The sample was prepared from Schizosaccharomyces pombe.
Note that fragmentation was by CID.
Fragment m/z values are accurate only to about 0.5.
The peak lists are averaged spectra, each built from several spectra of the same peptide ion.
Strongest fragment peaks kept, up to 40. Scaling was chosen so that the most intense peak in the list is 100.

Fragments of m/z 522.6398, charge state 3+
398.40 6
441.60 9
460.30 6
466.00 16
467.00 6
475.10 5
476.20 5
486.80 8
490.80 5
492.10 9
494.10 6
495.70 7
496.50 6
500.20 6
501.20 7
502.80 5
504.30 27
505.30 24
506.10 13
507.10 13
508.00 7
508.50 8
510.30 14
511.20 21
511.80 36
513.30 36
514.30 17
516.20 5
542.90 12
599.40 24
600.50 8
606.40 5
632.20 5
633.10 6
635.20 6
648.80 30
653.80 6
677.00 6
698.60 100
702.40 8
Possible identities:
1) AVVVITTSPPFGHIK: almost certain, 99%
Chemical formula: C74H120N18O19
Intensity explained: 33%
Cleavages seen: 5 of 14
Source protein: Late secretory pathway protein avl9 (avl9, O13943)
Location: 102-116
Residues the ladder does not order: A1-V3, P9-K15
Peaks accounted for: y7(2+) at 398.40 | y8(2+) at 441.60 | y10(2+) at 542.90 | y11(2+) at 599.40 | y12(2+) at 648.80 | y13(2+) or y6 at 698.60